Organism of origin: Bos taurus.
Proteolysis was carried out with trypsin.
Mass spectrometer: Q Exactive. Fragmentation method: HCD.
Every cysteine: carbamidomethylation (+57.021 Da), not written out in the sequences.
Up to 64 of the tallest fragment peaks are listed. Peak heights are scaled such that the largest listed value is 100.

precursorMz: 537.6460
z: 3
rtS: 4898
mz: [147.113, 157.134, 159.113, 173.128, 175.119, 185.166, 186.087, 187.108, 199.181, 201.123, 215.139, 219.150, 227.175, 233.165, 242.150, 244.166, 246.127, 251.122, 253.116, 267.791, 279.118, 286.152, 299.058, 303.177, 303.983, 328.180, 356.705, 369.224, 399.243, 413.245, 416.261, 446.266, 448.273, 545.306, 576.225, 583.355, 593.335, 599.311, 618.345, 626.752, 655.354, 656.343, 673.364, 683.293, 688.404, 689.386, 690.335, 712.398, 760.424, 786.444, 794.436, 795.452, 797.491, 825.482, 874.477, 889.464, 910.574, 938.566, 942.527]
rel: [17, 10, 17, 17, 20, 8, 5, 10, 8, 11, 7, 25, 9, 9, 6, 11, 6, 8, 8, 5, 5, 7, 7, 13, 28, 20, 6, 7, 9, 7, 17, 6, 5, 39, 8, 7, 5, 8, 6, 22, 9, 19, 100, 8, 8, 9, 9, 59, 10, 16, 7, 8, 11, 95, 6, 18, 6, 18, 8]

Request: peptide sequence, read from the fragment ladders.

The 3+ precursor ion, m/z 537.6460, has neutral mass 1609.916 Da.

Reading from the C-terminal end, the y series starts at water plus a proton (19.018):
y1 175.119: +156.101 = R
y2 303.177: +128.058 = Q
y3 416.261: +113.084 = L/I
y4 545.306: +129.045 = E
y5 673.364: +128.058 = Q
y6 786.444: +113.080 = L/I
The gap from the last y ion to the whole peptide (MH+) is 824.48, which corresponds to a gap that this step does not resolve

Beginning at a proton (1.007), read the b ions from the N-terminus:
b2 227.175: +226.168 = a mass that would fit L/I + L/I
b? 583.355: +356.180 = a gap that this step does not resolve
b? 712.398: +129.043 = E
b? 825.482: +113.084 = L/I
b? 938.566: +113.084 = L/I

What the steps support is <gap 226.168><gap 356.180>ELLQELQR; they leave the rest open. L is written for L/I.

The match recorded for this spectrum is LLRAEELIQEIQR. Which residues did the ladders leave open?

226.168 Da is LL, whose residues add up to 226.168.
356.180 Da is RAE, whose residues add up to 356.181.
The whole peptide comes to 1609.915 Da, against 1609.916 measured.

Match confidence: 0.99
Peak annotations:
175.119 y(1)
199.181 a(2)
219.150 b(4)-NH3^2
227.175 b(2)
242.150 int. IQ
286.152 y(2)-NH3
303.177 y(2)
328.180 y(5)-H2O^2
356.705 b(6)^2
413.245 b(7)^2
416.261 y(3)
545.306 y(4)
583.355 b(5)
655.354 y(5)-H2O
673.364 y(5)
712.398 b(6)
786.444 y(6)
797.491 a(7)
825.482 b(7)
910.574 a(8)
938.566 b(8)